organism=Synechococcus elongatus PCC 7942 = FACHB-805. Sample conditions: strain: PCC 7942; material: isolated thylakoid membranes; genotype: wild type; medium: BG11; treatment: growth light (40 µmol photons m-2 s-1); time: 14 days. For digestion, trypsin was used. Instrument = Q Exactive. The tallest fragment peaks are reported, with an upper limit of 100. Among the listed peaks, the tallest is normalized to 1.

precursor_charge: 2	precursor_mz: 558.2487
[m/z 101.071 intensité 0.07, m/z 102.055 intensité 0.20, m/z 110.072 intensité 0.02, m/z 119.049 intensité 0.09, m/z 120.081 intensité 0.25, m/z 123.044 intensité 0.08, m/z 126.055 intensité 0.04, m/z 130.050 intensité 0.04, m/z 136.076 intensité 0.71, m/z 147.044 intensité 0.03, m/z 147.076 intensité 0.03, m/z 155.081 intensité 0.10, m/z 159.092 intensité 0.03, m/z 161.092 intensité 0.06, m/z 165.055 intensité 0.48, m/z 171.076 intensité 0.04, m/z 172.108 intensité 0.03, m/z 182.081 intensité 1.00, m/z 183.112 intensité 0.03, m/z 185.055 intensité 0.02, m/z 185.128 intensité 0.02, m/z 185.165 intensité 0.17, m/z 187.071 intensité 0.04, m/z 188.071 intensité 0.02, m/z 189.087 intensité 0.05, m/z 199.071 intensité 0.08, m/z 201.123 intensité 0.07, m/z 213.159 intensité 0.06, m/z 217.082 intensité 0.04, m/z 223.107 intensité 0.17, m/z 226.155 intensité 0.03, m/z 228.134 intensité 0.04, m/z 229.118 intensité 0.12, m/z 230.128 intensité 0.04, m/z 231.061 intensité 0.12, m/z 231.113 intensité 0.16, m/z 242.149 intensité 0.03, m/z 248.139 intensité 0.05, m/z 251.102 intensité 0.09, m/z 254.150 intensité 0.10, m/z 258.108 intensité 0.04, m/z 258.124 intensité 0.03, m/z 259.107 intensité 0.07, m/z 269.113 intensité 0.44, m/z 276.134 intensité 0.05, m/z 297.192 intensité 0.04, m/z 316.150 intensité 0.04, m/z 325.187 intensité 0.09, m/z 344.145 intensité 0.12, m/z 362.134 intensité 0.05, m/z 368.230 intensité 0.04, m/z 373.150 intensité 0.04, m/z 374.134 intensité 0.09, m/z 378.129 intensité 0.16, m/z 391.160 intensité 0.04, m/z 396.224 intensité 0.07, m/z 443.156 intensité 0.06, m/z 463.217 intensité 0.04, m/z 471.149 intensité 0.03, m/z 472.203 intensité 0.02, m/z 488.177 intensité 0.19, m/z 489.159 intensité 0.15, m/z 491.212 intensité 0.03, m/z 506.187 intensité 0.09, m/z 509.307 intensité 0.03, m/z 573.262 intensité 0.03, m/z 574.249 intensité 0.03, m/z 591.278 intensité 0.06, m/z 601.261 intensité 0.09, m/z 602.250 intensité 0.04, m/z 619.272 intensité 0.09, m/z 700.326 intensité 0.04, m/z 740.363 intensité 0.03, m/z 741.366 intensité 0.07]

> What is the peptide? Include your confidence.
QFDDLVESY (confidence 0.99)

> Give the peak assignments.
101.07 (a1), 102.06 (imm E), 120.08 (imm F), 136.08 (imm Y), 182.08 (y1), 185.17 (int LV-CO), 189.09 (int ES-CO), 199.07 (int ES-H2O), 201.12 (int DL-CO), 213.16 (int LV), 217.08 (int ES), 229.12 (int DL), 231.06 (int DD), 248.14 (a2), 251.10 (y2-H2O), 258.12 (b2-H2O), 259.11 (b2-NH3), 269.11 (y2), 276.13 (b2), 316.15 (int VES), 344.15 (int DDL), 373.15 (b3-H2O), 374.13 (b3-NH3), 378.13 (int FDD), 391.16 (b3), 488.18 (b4-H2O), 489.16 (b4-NH3), 491.21 (int FDDL), 506.19 (b4), 591.28 (a5), 601.26 (b5-H2O), 602.25 (b5-NH3), 619.27 (b5), 700.33 (b6-H2O)

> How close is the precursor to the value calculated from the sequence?
The calculated m/z comes out at 558.2482, for an error of +0.9 ppm.